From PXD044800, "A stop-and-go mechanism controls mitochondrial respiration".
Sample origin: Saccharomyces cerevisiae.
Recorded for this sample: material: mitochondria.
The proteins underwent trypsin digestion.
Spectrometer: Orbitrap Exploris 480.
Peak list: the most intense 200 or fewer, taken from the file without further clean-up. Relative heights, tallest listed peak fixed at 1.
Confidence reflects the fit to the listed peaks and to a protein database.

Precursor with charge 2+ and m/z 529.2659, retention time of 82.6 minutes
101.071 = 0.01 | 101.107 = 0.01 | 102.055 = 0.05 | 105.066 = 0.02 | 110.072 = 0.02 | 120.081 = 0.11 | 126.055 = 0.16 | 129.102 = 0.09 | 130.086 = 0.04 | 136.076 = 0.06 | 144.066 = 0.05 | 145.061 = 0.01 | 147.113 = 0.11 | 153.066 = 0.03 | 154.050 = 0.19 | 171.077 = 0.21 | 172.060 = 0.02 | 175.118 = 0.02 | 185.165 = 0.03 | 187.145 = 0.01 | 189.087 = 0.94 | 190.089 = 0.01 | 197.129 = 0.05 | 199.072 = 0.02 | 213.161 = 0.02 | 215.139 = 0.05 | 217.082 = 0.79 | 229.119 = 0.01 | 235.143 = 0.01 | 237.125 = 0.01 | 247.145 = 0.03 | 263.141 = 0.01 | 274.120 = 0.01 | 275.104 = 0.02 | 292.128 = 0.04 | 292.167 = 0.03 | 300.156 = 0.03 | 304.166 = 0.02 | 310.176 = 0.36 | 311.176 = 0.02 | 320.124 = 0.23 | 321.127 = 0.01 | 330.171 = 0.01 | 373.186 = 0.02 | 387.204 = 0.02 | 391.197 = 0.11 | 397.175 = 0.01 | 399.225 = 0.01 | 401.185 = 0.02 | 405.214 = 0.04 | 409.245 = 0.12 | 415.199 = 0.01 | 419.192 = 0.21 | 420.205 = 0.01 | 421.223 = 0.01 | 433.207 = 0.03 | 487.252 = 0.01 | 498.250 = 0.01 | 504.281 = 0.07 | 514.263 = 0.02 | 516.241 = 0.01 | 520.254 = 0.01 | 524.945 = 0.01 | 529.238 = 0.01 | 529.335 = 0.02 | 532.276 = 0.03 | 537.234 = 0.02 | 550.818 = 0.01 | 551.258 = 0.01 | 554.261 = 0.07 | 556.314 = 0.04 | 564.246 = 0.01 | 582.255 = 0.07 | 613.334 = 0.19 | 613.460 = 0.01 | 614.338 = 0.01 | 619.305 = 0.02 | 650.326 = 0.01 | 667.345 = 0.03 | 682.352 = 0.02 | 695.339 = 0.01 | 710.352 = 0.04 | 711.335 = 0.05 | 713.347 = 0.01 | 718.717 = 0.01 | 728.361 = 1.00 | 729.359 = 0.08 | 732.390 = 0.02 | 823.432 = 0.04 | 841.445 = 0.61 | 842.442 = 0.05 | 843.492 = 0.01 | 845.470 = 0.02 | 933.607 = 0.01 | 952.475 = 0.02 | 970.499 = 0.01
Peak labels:
immonium K 101.107
immonium E 102.055
immonium F 120.081
y1-H2O 129.102
y1-NH3 130.086
immonium Y 136.076
y1 147.113
a2 189.087
a2 isotope 190.089
b2-H2O 199.072
b2 217.082
internal-IN[+0.9840] 229.119
internal-VY-CO 235.143
internal-FV 247.145
internal-VY 263.141
y2-H2O 292.167
internal-GFV 304.166
y2 310.176
y2 isotope 311.176
internal-N[+0.9840]GF 320.124
internal-N[+0.9840]GF isotope 321.127
y3 409.245
internal-N[+0.9840]GFV 419.192
y7 2+ 421.223
internal-IN[+0.9840]GF 433.207
p-H2O 2+ 520.254
y4 556.314
y5 613.334
y5 isotope 614.338
y6-NH3 711.335
y6 728.361
y6 isotope 729.359
y7 841.445
y7 isotope 842.442
y8-H2O 952.475
Assignment: SEIN[+0.9840]GFVYK
ID confidence: 99%
Molecular formula: C49H72N10O16
Calculated monoisotopic mass: 1056.5128 Da
Mass error: +4.2 ppm
Share of listed intensity explained: 74%
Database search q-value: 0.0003
Order not shown by the fragments: S1-E2